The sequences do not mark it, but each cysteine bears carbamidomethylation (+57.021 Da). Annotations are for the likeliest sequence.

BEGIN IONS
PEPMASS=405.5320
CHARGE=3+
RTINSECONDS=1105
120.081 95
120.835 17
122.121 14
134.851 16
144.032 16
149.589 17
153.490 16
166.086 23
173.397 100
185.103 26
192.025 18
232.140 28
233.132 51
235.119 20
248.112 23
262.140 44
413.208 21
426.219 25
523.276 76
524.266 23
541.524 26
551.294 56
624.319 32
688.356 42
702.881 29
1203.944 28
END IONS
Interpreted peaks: y2 +GR 232.140, y5 +GVY 551.294, y6 +H 688.356, y7(2+) +H 413.208, Imm-F 120.081
Top candidate: FNQHHGVYGR (prob. 0.90)
Modified residues: none; Chemical formula: C54H75N19O14; Theoretical neutral mass: 1213.5741 Da; Mass error: +0.1 ppm; Share of listed intensity explained: 27%; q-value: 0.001; Observed mass: 1213.574 Da; Termini: one end was not made by the enzyme; Stretches of unproven order: F1-Q3, G6-Y8, G9-R10

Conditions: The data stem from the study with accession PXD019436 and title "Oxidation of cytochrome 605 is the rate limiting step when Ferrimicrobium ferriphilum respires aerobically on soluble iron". Derived from Ferrimicrobium acidiphilum DSM 19497. Recorded for this sample: run type: fraction series; strain: DSM 19497; material: cells; fraction: basic reverse phase fraction 11. The protease here was trypsin. Peptides were fragmented with HCD and the spectra were recorded on Orbitrap Fusion.